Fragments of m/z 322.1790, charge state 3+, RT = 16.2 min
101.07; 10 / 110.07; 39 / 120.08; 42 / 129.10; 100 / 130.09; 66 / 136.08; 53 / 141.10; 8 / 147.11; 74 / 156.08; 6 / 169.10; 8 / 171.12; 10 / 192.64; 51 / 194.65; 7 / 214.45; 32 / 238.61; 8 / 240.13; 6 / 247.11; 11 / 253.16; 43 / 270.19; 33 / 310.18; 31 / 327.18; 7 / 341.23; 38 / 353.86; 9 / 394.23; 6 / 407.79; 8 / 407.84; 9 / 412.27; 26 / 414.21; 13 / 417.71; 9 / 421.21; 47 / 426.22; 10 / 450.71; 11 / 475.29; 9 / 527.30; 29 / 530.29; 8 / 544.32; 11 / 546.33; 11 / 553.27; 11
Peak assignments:
y1 +K 147.11
y2 +Y 310.18
y4 +DQ 553.27
y7++ +RAA 426.22
b2 +LR 270.19
b3 +A 341.23
b3++ 171.12
b4 +A 412.27
b5 +D 527.30
y1-H2O 129.10
y1-NH3 130.09
y3-NH3 421.21
y7-NH3++ 417.71
b2-NH3 253.16
RAAD internal 414.21
imm(Q) 101.07
imm(Y) 136.08
Hits:
  LRAADQYK: confident, 99%
PTMs: none | Mass error: +1.4 ppm | Bond coverage: 7 of 7 | Precursor neutral mass: 963.515 Da

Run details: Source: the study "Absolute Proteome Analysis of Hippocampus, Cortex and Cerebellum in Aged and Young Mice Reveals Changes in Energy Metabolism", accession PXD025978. Organism(s): Mus musculus. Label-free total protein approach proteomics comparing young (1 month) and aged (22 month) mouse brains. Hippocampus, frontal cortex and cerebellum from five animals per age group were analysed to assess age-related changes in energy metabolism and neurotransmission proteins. Conditions of this sample: strain: C57BL/10J; extract: SDS lysate, MED FASP LysC and trypsin digest. enzyme=trypsin. MS/MS on Q Exactive HF, fragmentation by HCD.